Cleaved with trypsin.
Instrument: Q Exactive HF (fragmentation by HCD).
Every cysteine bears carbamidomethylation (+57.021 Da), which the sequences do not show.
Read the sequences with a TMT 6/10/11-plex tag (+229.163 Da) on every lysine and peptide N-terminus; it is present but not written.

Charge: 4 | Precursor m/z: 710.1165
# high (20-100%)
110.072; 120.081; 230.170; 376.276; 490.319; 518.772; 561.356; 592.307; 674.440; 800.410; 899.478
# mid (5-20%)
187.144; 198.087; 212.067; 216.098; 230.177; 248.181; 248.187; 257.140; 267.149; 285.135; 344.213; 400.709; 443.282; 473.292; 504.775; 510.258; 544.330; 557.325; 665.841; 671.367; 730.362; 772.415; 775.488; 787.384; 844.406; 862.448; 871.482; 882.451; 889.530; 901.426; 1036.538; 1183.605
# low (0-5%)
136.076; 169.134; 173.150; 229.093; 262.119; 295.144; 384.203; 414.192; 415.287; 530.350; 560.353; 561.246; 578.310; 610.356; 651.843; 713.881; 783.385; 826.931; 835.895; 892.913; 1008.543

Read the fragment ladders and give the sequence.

The precursor appears at m/z 710.1165 with charge 4+; its neutral mass is 2836.437 Da.

y ions read from the C-terminal end; the starting point is water plus a proton (19.018):
y1 376.276: +357.258 = K(+229.16)
y2 490.319: +114.043 = N
y3 561.356: +71.037 = A
y4 674.440: +113.084 = L/I
y5 775.488: +101.048 = T
y6 889.530: +114.042 = N
Mass difference, last y ion to MH+: 1947.91 = a gap that this step does not resolve

b ladder as read from the N-terminus, with a proton (1.007) as the base:
b1 344.213: +343.206 = N with the terminal +229.16
b2 443.282: +99.069 = V
b3 557.325: +114.043 = N
b4 671.367: +114.042 = N
b5 800.410: +129.043 = E
b6 899.478: +99.068 = V
b7 1036.538: +137.060 = H
b8 1183.605: +147.067 = F

Across the two ladders, b 1183.605 to the complement of y 889.530: 765.32 = a gap that this step does not resolve

The steps fix NVNNEVHF(765.32 Da)NTLANK, where a mass stands for residues that they leave open. I and L are not distinguished.

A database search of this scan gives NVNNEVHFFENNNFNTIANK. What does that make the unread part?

765.32: FENNNF, 765.308 by calculation
Total: 2836.430 Da calculated, 2836.437 Da from the precursor.

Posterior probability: 99%
Annotation: immonium H (110.072), immonium F (120.081), internal-NT-18 (198.087), internal-NT (216.098), internal-NN (229.093), cleaved tag (230.170), internal-HF-28 (257.140), internal-NF (262.119), internal-FF-28 (267.149), internal-HF (285.135), internal-FF (295.144), b1 (344.213), y1 (376.276), internal-VHF (384.203), a2 (415.287), b2 (443.282), y2-17 (473.292), y2 (490.319), b7-17^2 (510.258), b7^2 (518.772), y3-17 (544.330), b3 (557.325), internal-HFFE (561.246), y3 (561.356), b8^2 (592.307), b9^2 (665.841), b4 (671.367), y4 (674.440), b10^2 (730.362), a5 (772.415), y5 (775.488), b5-17 (783.385), b11^2 (787.384), b5 (800.410), b12-17^2 (835.895), b12^2 (844.406), a6 (871.482), b6-17 (882.451), y6 (889.530), b13-17^2 (892.913), b6 (899.478), b13^2 (901.426), a7 (1008.543), b7 (1036.538), b8 (1183.605)